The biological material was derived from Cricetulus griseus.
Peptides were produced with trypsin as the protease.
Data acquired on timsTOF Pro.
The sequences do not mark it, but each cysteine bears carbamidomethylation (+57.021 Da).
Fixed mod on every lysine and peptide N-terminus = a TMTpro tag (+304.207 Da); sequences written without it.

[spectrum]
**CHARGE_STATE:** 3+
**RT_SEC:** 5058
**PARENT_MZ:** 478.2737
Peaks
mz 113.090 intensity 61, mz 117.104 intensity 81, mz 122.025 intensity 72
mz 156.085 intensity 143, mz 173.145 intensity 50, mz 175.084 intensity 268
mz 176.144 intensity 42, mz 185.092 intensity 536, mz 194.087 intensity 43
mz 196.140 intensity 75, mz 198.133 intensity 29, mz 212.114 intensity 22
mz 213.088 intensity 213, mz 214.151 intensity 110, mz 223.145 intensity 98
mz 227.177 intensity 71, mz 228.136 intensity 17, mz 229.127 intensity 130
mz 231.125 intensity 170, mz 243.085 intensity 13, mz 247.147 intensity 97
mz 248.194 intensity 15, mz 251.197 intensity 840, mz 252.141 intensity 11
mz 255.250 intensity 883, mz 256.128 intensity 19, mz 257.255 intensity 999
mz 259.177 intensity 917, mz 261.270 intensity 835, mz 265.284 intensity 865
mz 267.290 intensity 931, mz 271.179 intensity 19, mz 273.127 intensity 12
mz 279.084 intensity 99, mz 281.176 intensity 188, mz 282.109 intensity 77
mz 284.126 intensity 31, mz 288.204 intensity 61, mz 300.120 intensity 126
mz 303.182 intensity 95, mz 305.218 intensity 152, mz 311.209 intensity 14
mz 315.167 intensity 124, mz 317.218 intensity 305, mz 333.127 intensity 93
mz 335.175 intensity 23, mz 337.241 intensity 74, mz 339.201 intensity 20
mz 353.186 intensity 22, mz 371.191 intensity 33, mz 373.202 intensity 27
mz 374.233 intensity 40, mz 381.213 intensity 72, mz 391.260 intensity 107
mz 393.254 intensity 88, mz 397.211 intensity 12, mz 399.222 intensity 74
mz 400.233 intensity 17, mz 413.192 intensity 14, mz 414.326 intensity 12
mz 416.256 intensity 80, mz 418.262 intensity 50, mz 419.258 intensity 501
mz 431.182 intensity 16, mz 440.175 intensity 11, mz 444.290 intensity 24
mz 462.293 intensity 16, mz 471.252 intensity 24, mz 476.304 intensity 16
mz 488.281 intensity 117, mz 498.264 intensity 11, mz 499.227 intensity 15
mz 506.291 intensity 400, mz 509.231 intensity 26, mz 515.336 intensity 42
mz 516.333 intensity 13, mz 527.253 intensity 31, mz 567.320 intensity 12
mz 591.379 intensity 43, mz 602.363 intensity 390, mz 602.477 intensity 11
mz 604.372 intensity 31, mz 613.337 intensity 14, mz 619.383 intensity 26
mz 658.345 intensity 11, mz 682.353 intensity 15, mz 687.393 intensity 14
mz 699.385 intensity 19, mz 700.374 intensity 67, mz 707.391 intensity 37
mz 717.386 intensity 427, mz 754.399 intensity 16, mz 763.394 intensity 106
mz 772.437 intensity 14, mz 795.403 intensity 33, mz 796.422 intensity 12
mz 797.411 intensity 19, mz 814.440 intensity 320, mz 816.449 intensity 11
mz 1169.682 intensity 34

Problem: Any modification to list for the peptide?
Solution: Nope.

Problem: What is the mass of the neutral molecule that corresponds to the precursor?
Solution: By the relation M = (m/z − 1.00728) × 3, M is 1431.799 Da.

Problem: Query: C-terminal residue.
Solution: Arginine, symbol R.

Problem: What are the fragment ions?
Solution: {"271.179": "y2-NH3", "288.204": "y2", "391.260": "a1", "416.256": "y3", "419.258": "b1", "488.281": "b2-H2O", "506.291": "b2", "515.336": "y4", "591.379": "a3", "602.363": "y5", "619.383": "b3", "699.385": "y6-H2O", "700.374": "y6-NH3", "717.386": "y6", "796.422": "y7-H2O", "797.411": "y7-NH3", "814.440": "y7"}

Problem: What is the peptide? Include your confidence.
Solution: NSLPDSVQIR
Confidence: firm, 99%
Lower-ranked matches: none found